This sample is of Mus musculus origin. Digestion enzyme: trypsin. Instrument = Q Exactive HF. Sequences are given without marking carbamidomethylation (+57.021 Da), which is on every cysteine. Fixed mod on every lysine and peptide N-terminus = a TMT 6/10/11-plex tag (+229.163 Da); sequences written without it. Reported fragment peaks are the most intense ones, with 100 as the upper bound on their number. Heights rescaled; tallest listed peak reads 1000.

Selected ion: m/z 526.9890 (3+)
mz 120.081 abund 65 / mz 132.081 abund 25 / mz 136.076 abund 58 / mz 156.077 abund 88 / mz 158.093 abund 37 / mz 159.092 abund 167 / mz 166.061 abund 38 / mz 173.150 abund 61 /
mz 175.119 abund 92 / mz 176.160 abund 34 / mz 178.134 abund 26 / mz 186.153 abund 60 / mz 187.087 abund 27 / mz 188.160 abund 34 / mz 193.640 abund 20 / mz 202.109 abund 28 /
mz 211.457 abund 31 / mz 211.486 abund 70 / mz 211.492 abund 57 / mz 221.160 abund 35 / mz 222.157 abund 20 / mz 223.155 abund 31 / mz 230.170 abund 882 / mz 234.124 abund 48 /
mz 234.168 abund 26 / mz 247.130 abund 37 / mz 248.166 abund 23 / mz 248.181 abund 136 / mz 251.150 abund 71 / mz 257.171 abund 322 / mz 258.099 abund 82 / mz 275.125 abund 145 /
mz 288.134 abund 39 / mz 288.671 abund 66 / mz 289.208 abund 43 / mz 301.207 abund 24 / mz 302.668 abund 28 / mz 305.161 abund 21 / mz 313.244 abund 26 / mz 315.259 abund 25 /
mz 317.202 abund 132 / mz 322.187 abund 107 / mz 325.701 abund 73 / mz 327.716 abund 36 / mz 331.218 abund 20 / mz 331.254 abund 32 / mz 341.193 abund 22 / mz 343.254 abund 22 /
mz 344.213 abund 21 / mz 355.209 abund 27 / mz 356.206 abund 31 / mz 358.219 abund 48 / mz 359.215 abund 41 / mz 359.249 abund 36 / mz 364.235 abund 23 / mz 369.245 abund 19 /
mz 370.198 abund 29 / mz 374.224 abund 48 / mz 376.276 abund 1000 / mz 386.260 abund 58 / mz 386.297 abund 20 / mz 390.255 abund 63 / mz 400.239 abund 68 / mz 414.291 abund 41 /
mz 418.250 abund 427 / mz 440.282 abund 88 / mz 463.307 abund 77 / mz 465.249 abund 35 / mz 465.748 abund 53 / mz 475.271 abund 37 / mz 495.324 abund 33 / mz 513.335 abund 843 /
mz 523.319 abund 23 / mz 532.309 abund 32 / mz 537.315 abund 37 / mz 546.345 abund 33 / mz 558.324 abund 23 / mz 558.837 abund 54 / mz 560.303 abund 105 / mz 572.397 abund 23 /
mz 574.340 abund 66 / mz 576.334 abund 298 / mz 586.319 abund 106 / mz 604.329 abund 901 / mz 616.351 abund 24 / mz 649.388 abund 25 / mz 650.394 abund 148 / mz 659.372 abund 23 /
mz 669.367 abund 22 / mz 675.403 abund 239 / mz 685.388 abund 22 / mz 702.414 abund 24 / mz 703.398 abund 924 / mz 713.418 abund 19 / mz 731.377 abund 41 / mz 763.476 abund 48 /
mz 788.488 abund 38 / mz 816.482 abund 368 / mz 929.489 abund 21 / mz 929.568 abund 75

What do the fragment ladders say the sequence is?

The precursor m/z of 526.9890 at charge 3+ translates to a neutral mass of 1577.945 Da.

y series, reading in from the C-terminus, initial value water plus a proton (19.018):
y1 376.276: +357.258 = K(+229.16)
y2 513.335: +137.059 = H
y3 650.394: +137.059 = H
y4 763.476: +113.082 = L/I
MH+ - last y ion: 815.48 = a gap (residues unknown)

From a start of one proton (1.007), the b ions read from the N-terminal end:
b1 317.202: +316.195 = S with the terminal +229.16
b2 418.250: +101.048 = T
b3 604.329: +186.079 = W
b4 703.398: +99.069 = V
b5 816.482: +113.084 = L/I
b6 929.568: +113.086 = L/I
From the last b ion to the whole peptide (MH+ - H2O): 631.37 = a gap (residues unknown)

Matched to STWVILHHK, 1577.945 Da calc. The masses do not tell L from I, so that choice is not read from the ladders.

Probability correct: 0.99
Peak identities: 376.276 -> y1, 703.398 -> b4, 604.329 -> b3, 230.170 -> intact tag, 513.335 -> y2, 418.250 -> b2, 816.482 -> b5, 257.171 -> y2^2+, 576.334 -> a3, 675.403 -> a4, 159.092 -> Imm-W, 650.394 -> y3, 275.125 -> int HH, 317.202 -> b1, 586.319 -> b3-H2O, 929.568 -> b6, 325.701 -> y3^2+, 251.150 -> int LH, 400.239 -> b2-H2O, 390.255 -> a2, 763.476 -> y4, 289.208 -> a1, 288.134 -> int TW, 788.488 -> a5, 247.130 -> int HH-CO, 359.249 -> y1-NH3, 495.324 -> y2-H2O, 223.155 -> int LH-CO, 364.235 -> int ILH, 685.388 -> b4-H2O